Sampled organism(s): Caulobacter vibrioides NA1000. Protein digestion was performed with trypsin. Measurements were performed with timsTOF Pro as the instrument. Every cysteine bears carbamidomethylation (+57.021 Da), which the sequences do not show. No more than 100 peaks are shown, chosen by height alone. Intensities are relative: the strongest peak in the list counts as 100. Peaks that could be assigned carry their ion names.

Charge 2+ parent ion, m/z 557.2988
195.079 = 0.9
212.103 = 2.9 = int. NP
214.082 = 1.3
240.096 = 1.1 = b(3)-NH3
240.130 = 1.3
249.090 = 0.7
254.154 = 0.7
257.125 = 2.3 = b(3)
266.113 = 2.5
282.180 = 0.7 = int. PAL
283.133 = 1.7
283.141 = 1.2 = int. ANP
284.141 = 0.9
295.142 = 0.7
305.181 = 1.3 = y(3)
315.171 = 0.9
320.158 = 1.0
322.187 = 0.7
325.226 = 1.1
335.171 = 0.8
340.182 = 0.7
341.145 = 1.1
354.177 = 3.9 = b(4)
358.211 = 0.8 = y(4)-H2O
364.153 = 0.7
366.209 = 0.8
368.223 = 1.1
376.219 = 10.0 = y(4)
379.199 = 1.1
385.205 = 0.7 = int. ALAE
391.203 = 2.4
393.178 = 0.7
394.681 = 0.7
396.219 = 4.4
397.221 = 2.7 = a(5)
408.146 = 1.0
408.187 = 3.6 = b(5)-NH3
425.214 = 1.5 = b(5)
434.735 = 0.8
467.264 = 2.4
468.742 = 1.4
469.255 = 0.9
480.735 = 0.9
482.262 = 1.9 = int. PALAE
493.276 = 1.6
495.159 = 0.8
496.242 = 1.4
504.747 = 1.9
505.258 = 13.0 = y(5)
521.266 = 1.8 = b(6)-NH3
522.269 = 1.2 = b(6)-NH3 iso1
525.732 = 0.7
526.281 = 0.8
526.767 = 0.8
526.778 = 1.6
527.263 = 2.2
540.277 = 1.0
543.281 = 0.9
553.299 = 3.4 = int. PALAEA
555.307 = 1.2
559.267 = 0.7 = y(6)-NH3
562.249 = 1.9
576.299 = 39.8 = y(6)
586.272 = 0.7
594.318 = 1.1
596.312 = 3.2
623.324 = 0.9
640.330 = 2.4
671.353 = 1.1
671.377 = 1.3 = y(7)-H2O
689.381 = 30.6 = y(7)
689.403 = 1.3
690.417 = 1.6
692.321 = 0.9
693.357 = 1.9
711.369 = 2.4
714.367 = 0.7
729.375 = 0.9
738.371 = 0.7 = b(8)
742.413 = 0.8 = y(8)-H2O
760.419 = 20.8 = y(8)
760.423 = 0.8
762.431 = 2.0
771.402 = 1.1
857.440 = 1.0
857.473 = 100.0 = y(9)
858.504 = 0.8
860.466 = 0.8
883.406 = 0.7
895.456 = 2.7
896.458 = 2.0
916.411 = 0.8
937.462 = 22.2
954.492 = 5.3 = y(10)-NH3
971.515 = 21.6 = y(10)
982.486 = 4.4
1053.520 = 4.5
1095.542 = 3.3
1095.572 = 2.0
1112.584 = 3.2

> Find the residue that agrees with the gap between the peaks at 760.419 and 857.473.
Between the peaks lies a gap of 97.054, matching proline (P), for which the residue mass is 97.053.

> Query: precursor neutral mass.
Result 1112.583 Da; calc: (m/z − 1.00728) × 2.

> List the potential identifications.
AANPALAEASAK
Reliability: very strong, 99%

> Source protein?
Major facilitator superfamily transporter (CCNA_00025, A0A0H3C3L7), residues 335 to 346.